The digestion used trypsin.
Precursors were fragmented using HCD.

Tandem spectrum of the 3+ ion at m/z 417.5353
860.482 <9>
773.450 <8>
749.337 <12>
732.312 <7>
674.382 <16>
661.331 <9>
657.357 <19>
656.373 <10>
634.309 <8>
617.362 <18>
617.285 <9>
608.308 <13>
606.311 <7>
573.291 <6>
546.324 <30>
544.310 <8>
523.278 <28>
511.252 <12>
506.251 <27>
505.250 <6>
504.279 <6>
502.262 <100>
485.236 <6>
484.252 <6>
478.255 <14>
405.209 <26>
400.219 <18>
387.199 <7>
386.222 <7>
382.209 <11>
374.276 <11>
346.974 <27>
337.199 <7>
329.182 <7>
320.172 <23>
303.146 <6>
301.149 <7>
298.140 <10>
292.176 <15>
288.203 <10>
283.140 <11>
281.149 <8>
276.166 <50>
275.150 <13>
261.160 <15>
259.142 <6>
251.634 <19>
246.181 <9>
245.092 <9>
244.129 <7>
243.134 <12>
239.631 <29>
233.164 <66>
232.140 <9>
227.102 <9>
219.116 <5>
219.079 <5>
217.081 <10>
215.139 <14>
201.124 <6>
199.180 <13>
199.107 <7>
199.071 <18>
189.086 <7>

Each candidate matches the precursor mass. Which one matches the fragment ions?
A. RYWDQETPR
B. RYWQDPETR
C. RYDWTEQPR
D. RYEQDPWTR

Option B.

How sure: 99%
Peak labels: 251.63 is y4²⁺, 259.14 is y2-NH3, 276.17 is y2, 292.18 is a2, 303.15 is b2-NH3, 320.17 is b2, 387.20 is y3-H2O, 405.21 is y3, 478.26 is a3, 484.25 is y4-H2O, 485.24 is y4-NH3, 502.26 is y4, 506.25 is b3, 606.31 is a4, 617.29 is y5, 634.31 is b4, 732.31 is b5-NH3, 749.34 is b5
Likely interfering peptide: FIESVQGDKVK (3+), giving 246.18 is y2, 261.16 is b2, 374.28 is y3, 546.32 is y5, 674.38 is y6, 773.45 is y7, 860.48 is y8